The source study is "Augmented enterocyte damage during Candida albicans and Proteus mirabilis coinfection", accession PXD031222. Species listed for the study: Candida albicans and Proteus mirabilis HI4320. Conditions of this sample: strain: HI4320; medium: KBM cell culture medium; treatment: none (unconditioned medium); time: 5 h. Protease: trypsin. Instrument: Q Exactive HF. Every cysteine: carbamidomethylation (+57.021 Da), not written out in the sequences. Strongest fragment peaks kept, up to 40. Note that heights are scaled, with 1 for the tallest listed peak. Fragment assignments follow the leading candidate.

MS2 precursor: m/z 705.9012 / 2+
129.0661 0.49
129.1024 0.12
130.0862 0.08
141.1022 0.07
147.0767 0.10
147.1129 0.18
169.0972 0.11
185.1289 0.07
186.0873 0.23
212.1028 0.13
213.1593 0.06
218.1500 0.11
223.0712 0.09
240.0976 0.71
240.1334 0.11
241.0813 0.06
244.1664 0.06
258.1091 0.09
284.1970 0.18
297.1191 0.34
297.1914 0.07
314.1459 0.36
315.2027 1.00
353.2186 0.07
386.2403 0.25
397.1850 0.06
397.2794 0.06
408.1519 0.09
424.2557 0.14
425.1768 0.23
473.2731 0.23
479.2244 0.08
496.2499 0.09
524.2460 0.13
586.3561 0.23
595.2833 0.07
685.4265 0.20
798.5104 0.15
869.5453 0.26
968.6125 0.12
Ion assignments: y1 +K = 147.1129, y2 +A = 218.1500, y3 +P = 315.2027, y4 +A = 386.2403, y5 +S = 473.2731, y6 +L = 586.3561, y7 +V = 685.4265, y8 +L = 798.5104, y9 +A = 869.5453, y10 +V = 968.6125, b2 +EQ = 258.1091, y1-H2O = 129.1024, y1-NH3 = 130.0862, y3-H2O = 297.1914, b2-H2O = 240.0976, b2-NH3 = 241.0813, b3-H2O = 297.1191, b4-H2O = 425.1768, b5-H2O = 524.2460, b6-H2O = 595.2833, int. AP-CO = 141.1022, int. AP = 169.0972, int. AL = 185.1289, int. QG = 186.0873, int. LV = 213.1593, int. APA = 240.1334, int. VAL = 284.1970, int. QGQ = 314.1459, int. ALVL = 397.2794
Rank 1: EQGQVALVLSAPAK
Chance of being right: 0.99
Competing matches: none
Mods: none
Theoretical neutral mass: 1409.7878 Da
Precursor mass error: +0.0 ppm
Matched intensity: 81%
Protein: Bifunctional aspartokinase/homoserine dehydrogenase (thrA, B1VJ39)
Neutral mass: 1409.788 Da
Residues whose order the peaks leave open: E1-Q2, G3-Q4